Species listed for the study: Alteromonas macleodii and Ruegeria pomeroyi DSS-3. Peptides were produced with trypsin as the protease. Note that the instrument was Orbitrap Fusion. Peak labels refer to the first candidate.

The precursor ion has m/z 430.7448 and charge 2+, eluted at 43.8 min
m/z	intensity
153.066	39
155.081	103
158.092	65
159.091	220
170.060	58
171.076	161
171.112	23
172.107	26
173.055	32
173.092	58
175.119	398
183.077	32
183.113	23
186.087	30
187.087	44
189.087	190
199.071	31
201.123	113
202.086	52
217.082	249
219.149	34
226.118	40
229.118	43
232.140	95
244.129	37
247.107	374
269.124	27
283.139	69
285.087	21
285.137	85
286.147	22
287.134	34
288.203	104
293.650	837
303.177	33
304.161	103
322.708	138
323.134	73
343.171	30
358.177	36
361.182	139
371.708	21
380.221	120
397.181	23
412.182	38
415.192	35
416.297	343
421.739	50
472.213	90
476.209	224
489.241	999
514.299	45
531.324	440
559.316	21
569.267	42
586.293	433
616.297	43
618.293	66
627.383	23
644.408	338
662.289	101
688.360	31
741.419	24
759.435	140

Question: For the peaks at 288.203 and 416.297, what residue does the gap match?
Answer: A residue mass of 128.095, that of lysine (K), matches the observed gap of 128.094.

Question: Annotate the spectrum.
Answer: y1-NH3 at 158.09, y1 at 175.12, a2 at 189.09, b2-H2O at 199.07, b2 at 217.08, y2 at 288.20, y5²⁺ at 322.71, y6-NH3²⁺ at 371.71, y6²⁺ at 380.22, y3 at 416.30, prec-H2O²⁺ at 421.74, y4-NH3 at 514.30, y4 at 531.32, y5-NH3 at 627.38, y5 at 644.41, y6-H2O at 741.42, y6 at 759.44

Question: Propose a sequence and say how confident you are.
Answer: TDLDKLR
ID confidence: high
Alternatives: none